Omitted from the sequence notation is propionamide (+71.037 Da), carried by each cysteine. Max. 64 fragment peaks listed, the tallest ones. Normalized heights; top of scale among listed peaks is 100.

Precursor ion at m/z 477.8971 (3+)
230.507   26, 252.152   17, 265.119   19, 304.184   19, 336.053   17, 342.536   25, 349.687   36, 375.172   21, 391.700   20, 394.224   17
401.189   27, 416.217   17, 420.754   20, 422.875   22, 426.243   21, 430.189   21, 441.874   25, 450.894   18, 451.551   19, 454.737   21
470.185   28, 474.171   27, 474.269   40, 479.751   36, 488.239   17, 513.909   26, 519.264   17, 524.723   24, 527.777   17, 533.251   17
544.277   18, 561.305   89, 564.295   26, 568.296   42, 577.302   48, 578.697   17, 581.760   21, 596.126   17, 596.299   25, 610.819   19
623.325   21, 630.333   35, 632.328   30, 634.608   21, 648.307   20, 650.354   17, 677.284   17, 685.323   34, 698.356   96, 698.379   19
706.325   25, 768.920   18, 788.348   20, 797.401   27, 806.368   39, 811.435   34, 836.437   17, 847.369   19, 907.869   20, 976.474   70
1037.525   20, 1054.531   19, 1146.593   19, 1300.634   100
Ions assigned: 474.269 (y4+) | 561.305 (y5+) | 698.356 (y6+) | 349.687 (y6++) | 811.435 (y7+) | 1054.531 (y9+) | 527.777 (y9++) | 577.302 (y10++) | 544.277 (y5-NH3+) | 454.737 (y8-H2O++) | 519.264 (y9-NH3++) | 568.296 (y10-H2O++)
Possible peptides: {"M[Oxidation]MVQDLHSALDR": "60%", "MM[Oxidation]VQDLHSALDR": "40%"}
Taxon: Homo sapiens | Measured neutral mass: 1430.669 Da

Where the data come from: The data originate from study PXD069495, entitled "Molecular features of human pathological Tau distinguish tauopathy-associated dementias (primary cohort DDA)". Sample: Homo sapiens. Experimental condition: material: cerebral cortex; clinical group: chronic traumatic encephalopathy; extract: sarkosyl-insoluble fraction. Digest: trypsin. The mass spectrometer was timsTOF Pro.